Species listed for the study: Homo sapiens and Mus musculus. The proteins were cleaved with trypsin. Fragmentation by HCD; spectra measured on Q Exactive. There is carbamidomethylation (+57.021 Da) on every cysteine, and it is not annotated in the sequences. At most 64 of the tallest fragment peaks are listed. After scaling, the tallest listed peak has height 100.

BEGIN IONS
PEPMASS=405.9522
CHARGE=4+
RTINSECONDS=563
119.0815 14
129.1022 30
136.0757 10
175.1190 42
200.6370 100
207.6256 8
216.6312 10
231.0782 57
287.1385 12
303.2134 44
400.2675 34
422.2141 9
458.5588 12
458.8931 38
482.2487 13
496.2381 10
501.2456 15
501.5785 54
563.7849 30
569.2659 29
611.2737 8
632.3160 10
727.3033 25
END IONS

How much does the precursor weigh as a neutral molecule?
Applying (m/z − 1.00728) × 4 yields 1619.780 Da.

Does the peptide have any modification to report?
No, there is none to report.

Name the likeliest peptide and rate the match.
1. TQQHYYERDPKR: very high

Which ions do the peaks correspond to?
175.1190 y1; 303.2134 y2; 400.2675 y3; 200.6370 y3^2; 482.2487 y7^2; 563.7849 y8^2; 632.3160 y9^2; 611.2737 b9^2; 136.0757 Y immonium

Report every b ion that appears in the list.
b9.

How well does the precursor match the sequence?
Error -0.5 ppm vs. calculated m/z 405.9524.

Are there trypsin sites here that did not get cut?
Count: 2. Location: after R8 and K11.

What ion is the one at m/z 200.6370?
m/z 200.6370, ion y3^2, the last 3 residues (PKR), charge 2+.